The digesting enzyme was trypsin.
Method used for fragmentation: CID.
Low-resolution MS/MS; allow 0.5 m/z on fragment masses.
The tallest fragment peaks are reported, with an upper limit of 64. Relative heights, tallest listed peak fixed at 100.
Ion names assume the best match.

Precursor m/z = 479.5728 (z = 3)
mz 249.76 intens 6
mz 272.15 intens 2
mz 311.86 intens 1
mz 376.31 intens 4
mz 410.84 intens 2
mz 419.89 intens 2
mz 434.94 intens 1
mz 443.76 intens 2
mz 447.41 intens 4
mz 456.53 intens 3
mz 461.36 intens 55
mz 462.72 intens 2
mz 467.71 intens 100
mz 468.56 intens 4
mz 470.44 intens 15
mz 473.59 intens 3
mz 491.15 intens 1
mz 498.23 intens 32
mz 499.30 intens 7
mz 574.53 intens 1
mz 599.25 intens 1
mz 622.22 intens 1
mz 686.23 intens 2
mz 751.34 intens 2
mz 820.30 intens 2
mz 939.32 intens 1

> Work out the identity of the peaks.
{"y4++": 249.76, "b4++": 376.31, "b6-H2O++": 461.36, "b6++": 470.44, "y4": 498.23, "y4 isotope": 499.30, "y5": 599.25, "b3": 622.22, "y6": 686.23}

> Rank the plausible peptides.
[TMT6plex]-NFMESTPEPR 99%